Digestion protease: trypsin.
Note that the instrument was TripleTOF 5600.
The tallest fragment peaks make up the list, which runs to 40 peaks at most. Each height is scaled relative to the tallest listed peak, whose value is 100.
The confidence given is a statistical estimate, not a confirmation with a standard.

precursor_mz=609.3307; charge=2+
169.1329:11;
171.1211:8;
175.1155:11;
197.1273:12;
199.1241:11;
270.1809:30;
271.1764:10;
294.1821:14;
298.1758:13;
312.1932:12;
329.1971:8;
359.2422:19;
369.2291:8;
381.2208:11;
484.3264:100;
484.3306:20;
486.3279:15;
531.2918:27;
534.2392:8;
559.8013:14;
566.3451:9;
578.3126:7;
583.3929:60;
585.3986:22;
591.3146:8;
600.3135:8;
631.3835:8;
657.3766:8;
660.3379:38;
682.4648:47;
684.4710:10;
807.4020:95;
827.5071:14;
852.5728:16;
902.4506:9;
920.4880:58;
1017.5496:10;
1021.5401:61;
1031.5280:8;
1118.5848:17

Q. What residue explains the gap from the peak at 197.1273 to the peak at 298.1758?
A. A gap of 101.0485 fits threonine (T), residue mass 101.0477.

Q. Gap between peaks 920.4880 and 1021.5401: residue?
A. The residue mass of threonine (T) is 101.0477, which matches the gap of 101.0521.

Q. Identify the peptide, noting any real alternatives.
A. VPTIFEGDALR, probability 99%

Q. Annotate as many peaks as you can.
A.
ion	m/z
y7	807.4020
y9	1021.5401
y8	920.4880
y6	660.3379
a3	270.1809
y5	531.2918
y3	359.2422
y10	1118.5848
int. PTI-H2O	294.1821
y10++	559.8013
b3	298.1758
int. PTI	312.1932
b2	197.1273
y1	175.1155
a2	169.1329
y2-NH3	271.1764
precursor-H2O++	600.3135

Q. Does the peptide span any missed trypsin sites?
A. No missed cleavages.